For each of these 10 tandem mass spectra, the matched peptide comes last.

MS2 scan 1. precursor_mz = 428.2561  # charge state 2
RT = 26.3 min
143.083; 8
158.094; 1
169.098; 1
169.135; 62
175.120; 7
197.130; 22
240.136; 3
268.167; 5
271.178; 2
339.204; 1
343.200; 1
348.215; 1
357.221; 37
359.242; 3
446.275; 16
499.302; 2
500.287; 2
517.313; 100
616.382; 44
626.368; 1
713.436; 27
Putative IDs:
1) AAPVASALR, probability 99%
Fragment ions: 143.083 = b2 | 158.094 = y1-NH3 | 169.098 = internal-AP | 169.135 = internal-PV-CO | 175.120 = y1 | 197.130 = internal-PV | 240.136 = b3 | 268.167 = internal-APV | 271.178 = y2-NH3 | 339.204 = b4 | 343.200 = internal-ASAL | 348.215 = y7-H2O++ | 357.221 = y7++ | 359.242 = y3 | 446.275 = y4 | 499.302 = y5-H2O | 500.287 = y5-NH3 | 517.313 = y5 | 616.382 = y6 | 713.436 = y7

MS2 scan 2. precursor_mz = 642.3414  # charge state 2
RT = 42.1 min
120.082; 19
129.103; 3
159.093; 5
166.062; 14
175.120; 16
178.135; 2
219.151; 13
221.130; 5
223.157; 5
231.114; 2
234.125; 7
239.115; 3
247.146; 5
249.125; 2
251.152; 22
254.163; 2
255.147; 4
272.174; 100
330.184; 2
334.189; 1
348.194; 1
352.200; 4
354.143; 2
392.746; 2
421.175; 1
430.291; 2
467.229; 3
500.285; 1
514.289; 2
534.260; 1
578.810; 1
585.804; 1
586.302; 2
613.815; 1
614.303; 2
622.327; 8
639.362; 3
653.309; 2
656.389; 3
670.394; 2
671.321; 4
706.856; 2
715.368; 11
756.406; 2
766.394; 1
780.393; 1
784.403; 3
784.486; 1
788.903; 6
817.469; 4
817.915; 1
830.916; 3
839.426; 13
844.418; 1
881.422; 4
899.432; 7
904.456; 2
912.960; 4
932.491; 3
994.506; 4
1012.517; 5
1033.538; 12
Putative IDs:
1) IHTDFGIIDPR, probability 99%
Fragment ions: 120.082 = immonium F | 175.120 = y1 | 223.157 = a2 | 239.115 = internal-HT | 251.152 = b2 | 254.163 = y2-H2O | 255.147 = y2-NH3 | 272.174 = y2 | 334.189 = b3-H2O | 352.200 = b3 | 354.143 = internal-HTD | 421.175 = internal-TDFG | 467.229 = b4 | 500.285 = y4 | 585.804 = y10++ | 586.302 = a5 | 614.303 = b5 | 653.309 = b6-H2O | 670.394 = y6 | 671.321 = b6 | 756.406 = a7 | 766.394 = b7-H2O | 784.403 = b7 | 817.469 = y7 | 932.491 = y8 | 994.506 = b9-H2O | 1012.517 = b9 | 1033.538 = y9

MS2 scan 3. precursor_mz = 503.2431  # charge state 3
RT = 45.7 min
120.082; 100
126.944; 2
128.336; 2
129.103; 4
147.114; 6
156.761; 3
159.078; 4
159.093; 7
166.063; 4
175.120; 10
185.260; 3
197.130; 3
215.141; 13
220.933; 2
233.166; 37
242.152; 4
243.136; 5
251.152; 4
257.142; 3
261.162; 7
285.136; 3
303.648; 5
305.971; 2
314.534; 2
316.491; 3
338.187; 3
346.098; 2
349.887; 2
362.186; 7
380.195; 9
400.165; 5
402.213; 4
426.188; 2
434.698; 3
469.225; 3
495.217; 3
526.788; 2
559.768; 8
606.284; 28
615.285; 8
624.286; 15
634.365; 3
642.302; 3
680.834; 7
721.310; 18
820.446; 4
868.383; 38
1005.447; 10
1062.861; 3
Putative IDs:
1) FIEIHFDHMYR, probability 99%
Fragment ions: 120.082 = immonium F | 175.120 = y1 | 215.141 = internal-IE-CO | 233.166 = a2 | 243.136 = internal-IE | 251.152 = internal-IH | 257.142 = internal-HF-CO | 261.162 = b2 | 285.136 = internal-HF | 303.648 = y4++ | 338.187 = y2 | 362.186 = internal-EIH-H2O | 380.195 = internal-EIH | 400.165 = internal-HFD | 426.188 = y6-NH3++ | 434.698 = y6++ | 469.225 = y3 | 559.768 = y8++ | 606.284 = y4 | 615.285 = y9-H2O++ | 624.286 = y9++ | 680.834 = y10++ | 721.310 = y5 | 868.383 = y6 | 1005.447 = y7

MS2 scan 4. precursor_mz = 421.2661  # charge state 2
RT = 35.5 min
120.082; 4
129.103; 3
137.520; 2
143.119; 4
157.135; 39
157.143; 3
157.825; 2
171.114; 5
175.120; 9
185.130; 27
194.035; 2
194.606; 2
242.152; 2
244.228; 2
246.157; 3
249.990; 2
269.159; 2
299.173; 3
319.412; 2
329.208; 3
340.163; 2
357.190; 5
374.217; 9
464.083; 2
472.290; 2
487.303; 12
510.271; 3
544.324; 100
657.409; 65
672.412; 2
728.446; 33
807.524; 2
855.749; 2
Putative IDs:
1) LAIGLQAR, probability 99%
Fragment ions: 143.119 = internal-IG-CO | 157.135 = a2 | 171.114 = internal-IG | 175.120 = y1 | 185.130 = b2 | 242.152 = internal-LQ | 246.157 = y2 | 299.173 = internal-GLQ | 329.208 = y6++ | 357.190 = y3-NH3 | 374.217 = y3 | 487.303 = y4 | 544.324 = y5 | 657.409 = y6 | 728.446 = y7

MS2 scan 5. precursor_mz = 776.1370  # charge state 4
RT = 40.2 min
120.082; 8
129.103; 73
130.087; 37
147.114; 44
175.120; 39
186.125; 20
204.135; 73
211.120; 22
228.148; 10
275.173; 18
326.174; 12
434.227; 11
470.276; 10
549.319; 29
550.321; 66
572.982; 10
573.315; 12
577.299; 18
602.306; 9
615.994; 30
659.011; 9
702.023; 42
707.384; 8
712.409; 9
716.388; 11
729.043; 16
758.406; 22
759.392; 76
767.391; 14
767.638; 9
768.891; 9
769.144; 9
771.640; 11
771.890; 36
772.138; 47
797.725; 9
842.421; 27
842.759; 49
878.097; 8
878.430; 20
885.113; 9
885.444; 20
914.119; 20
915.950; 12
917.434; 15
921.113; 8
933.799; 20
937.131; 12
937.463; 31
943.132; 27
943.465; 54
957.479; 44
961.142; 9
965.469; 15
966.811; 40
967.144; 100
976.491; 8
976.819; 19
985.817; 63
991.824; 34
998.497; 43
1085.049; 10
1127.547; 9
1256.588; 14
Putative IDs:
1) ARIELENGDEEERFAAVVRPQDGASSAGK, probability 99%
Fragment ions: 120.082 = immonium F | 129.103 = y1-H2O | 130.087 = y1-NH3 | 147.114 = y1 | 186.125 = y2-H2O | 204.135 = y2 | 211.120 = b2-NH3 | 228.148 = b2 | 275.173 = y3 | 470.276 = b4 | 572.982 = y17+++ | 573.315 = y17+++ 13C | 577.299 = y7 | 615.994 = y18+++ | 659.011 = y19+++ | 702.023 = y20+++ | 707.384 = y15++ | 712.409 = b6 | 729.043 = b19+++ | 771.640 = precursor-H2O++++ | 771.890 = precursor-NH3++++ | 772.138 = precursor-NH3++++ 13C | 842.421 = b22+++ | 842.759 = b22+++ 13C | 878.097 = y25+++ | 878.430 = y25+++ 13C | 885.113 = b24+++ | 885.444 = b24+++ 13C | 914.119 = b25+++ | 915.950 = b16++ | 917.434 = y10 | 921.113 = y26+++ | 943.132 = b26+++ | 943.465 = b26+++ 13C | 965.469 = b17++ | 966.811 = b27+++ | 967.144 = b27+++ 13C | 985.817 = b28+++ | 998.497 = b9 | 1127.547 = b10 | 1256.588 = b11

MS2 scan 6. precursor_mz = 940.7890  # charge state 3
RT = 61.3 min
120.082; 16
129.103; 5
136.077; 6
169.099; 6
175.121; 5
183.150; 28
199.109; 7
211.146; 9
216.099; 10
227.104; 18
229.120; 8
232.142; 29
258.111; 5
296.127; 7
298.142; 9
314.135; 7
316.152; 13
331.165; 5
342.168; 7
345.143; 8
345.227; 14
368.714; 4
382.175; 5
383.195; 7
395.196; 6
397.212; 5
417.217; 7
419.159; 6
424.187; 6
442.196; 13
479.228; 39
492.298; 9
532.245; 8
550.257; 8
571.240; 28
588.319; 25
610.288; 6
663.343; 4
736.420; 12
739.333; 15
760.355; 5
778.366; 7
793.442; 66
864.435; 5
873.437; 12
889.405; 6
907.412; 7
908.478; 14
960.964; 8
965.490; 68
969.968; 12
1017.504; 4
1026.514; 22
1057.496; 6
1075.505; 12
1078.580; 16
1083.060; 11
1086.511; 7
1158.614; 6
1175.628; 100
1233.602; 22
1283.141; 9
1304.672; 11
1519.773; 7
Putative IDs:
1) LDSFSLDEPAPESQEPIGDGPFFIGR, probability 90%
Fragment ions: 120.082 = immonium F | 169.099 = internal-PA | 175.121 = y1 | 183.150 = internal-PI-CO | 199.109 = internal-EP-CO | 211.146 = internal-PI | 216.099 = internal-SQ | 227.104 = internal-EP | 229.120 = b2 | 232.142 = y2 | 258.111 = internal-QE | 296.127 = internal-PES-H2O | 298.142 = b3-H2O | 314.135 = internal-PES | 316.152 = b3 | 345.143 = internal-ESQ | 345.227 = y3 | 368.714 = y6++ | 383.195 = internal-PIGD | 395.196 = internal-EPAP | 397.212 = internal-EPIG | 442.196 = internal-PESQ | 492.298 = y4 | 532.245 = b5-H2O | 550.257 = b5 | 571.240 = internal-PESQE | 588.319 = y11++ | 610.288 = internal-PAPESQ | 663.343 = b6 | 736.420 = y6 | 760.355 = b7-H2O | 778.366 = b7 | 793.442 = y7 | 864.435 = y16-H2O++ | 873.437 = y16++ | 889.405 = b8-H2O | 907.412 = b8 | 908.478 = y8 | 965.490 = y9 | 1057.496 = b10-H2O | 1075.505 = b10 | 1078.580 = y10 | 1158.614 = y11-NH3 | 1175.628 = y11 | 1304.672 = y12 | 1519.773 = y14

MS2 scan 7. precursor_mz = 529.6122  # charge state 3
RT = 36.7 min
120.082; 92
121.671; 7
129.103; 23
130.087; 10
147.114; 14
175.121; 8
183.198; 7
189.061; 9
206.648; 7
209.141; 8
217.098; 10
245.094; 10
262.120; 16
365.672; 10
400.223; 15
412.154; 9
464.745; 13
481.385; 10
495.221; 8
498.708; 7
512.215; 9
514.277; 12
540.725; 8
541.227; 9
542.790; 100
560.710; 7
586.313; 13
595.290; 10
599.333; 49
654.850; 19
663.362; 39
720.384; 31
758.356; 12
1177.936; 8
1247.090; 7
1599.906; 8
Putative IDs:
1) FNQLGVEGRPGWAR, probability 99%
Fragment ions: 120.082 = immonium F | 175.121 = y1 | 245.094 = b2-NH3 | 262.120 = b2 | 400.223 = y7++ | 464.745 = y8++ | 514.277 = y9++ | 542.790 = y10++ | 586.313 = y5 | 599.333 = y11++ | 654.850 = y12-NH3++ | 663.362 = y12++ | 720.384 = y13++

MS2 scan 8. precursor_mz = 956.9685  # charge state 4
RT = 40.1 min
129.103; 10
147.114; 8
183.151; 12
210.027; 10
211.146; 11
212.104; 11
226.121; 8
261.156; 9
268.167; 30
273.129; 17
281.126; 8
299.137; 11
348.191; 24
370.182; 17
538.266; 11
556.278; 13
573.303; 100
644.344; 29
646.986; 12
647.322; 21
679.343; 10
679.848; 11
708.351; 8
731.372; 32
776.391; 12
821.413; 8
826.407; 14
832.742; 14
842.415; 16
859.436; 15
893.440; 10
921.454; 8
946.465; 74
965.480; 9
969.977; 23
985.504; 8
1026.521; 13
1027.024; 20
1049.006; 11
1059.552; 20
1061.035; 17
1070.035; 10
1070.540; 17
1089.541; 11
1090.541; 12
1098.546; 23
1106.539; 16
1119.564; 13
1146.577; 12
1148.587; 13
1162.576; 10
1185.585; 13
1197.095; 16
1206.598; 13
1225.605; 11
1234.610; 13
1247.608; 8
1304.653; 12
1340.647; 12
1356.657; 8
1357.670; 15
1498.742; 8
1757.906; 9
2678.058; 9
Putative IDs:
1) (+42.01)-MVPLGPGPGHPAAHQTHGGPSANLSGPNSLSQSAPQSNK, probability 90%
Fragment ions: 129.103 = y1-H2O | 147.114 = y1 | 183.151 = internal-PL-CO | 211.146 = internal-PL | 212.104 = internal-PN | 226.121 = internal-PQ | 261.156 = y2 | 268.167 = internal-PLG | 273.129 = b2 | 281.126 = internal-PNS-H2O | 299.137 = internal-PNS | 348.191 = y3 | 370.182 = b3 | 556.278 = y5-NH3 | 573.303 = y5 | 644.344 = y6 | 646.986 = b20+++ | 647.322 = b20+++ 13C | 679.343 = y13++ | 679.848 = y13++ 13C | 731.372 = y7 | 842.415 = y8-NH3 | 859.436 = y8 | 921.454 = b19++ | 946.465 = y9 | 969.977 = b20++ | 985.504 = b10 | 1049.006 = b22++ | 1059.552 = y10 | 1146.577 = y11 | 1162.576 = b24++ | 1197.095 = b25-H2O++ | 1206.598 = b13-H2O | 1225.605 = b26-H2O++ | 1234.610 = b26++ | 1340.647 = y13-NH3 | 1357.670 = y13

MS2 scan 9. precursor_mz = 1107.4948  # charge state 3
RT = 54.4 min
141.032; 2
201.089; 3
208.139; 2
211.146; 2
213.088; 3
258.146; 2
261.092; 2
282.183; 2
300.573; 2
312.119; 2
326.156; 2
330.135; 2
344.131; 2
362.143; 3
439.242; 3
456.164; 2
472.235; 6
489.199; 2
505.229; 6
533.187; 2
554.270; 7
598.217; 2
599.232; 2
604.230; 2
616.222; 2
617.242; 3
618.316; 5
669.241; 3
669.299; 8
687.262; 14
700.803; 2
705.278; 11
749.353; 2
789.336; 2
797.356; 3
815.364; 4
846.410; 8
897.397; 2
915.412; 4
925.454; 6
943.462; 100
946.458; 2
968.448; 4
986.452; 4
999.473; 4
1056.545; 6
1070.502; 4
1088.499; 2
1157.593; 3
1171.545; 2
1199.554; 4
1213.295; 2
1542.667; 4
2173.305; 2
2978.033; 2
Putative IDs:
1) TDGGSDTAPLATAEGTEEAEMETIPPMIDDQK, probability 90%
Fragment ions: 201.089 = internal-AE | 211.146 = internal-PL | 258.146 = y2-NH3 | 261.092 = internal-EM | 282.183 = internal-APL | 326.156 = internal-PPM | 344.131 = internal-MET-H2O | 362.143 = internal-MET | 439.242 = internal-IPPM | 472.235 = y8++ | 505.229 = y4 | 533.187 = b6 | 554.270 = internal-PPMID | 616.222 = b7-H2O | 618.316 = y5 | 669.299 = internal-PPMIDD | 687.262 = b8-H2O | 705.278 = b8 | 749.353 = y6 | 846.410 = y7 | 897.397 = b10-H2O | 915.412 = b10 | 925.454 = y8-H2O | 943.462 = y8 | 968.448 = b11-H2O | 986.452 = b11 | 1056.545 = y9 | 1157.593 = y10

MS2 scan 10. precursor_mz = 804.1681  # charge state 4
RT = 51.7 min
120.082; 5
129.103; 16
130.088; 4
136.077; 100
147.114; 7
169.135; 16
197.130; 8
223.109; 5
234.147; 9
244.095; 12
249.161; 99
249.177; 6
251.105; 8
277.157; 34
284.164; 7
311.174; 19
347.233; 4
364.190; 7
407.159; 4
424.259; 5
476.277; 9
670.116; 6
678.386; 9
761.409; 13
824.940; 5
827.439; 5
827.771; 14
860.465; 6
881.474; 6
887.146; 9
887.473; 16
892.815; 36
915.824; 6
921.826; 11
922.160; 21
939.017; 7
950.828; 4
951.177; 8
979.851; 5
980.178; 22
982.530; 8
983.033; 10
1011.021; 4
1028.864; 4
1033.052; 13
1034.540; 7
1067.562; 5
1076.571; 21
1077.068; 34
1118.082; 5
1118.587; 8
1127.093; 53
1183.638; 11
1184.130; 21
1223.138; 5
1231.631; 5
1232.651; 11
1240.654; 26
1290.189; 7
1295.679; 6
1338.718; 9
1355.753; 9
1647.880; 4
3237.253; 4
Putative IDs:
1) IYSSSPVNLTSTSTKYEPIRLDGIDELSK, probability 99%
Fragment ions: 129.103 = y1-H2O | 130.088 = y1-NH3 | 136.077 = immonium Y | 147.114 = y1 | 169.135 = internal-PV-CO | 197.130 = internal-PV | 223.109 = internal-YS-CO | 234.147 = y2 | 249.161 = a2 | 251.105 = internal-YS | 277.157 = b2 | 284.164 = internal-SPV | 311.174 = internal-PVN | 347.233 = y3 | 364.190 = b3 | 424.259 = internal-PVNL | 476.277 = y4 | 678.386 = y12++ | 761.409 = y7 | 827.439 = y22+++ | 827.771 = y22+++ 13C | 860.465 = y23+++ | 892.815 = y24+++ | 921.826 = y25+++ | 922.160 = y25+++ 13C | 939.017 = y16++ | 950.828 = y26+++ | 979.851 = y27+++ | 982.530 = y17++ | 983.033 = y17++ 13C | 1033.052 = y18++ | 1067.562 = y19-H2O++ | 1076.571 = y19++ | 1077.068 = y19++ 13C | 1118.082 = y20-H2O++ | 1118.587 = y20-NH3++ | 1127.093 = y20++ | 1183.638 = y21++ | 1184.130 = y21++ 13C | 1240.654 = y22++ | 1290.189 = y23++ | 1338.718 = y24++ | 1355.753 = y12 | 1647.880 = y14

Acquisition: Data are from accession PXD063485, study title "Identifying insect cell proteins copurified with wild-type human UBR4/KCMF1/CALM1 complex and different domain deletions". Sample organism: Trichoplusia ni. Conditions of this sample: strain: High Five cells; material: purified recombinant human UBR4/KCMF1/CALM1 complex with copurified insect proteins; extract: HisTrap affinity and size-exclusion purification. For digestion, trypsin was used. Instrument: Orbitrap Exploris 480, HCD.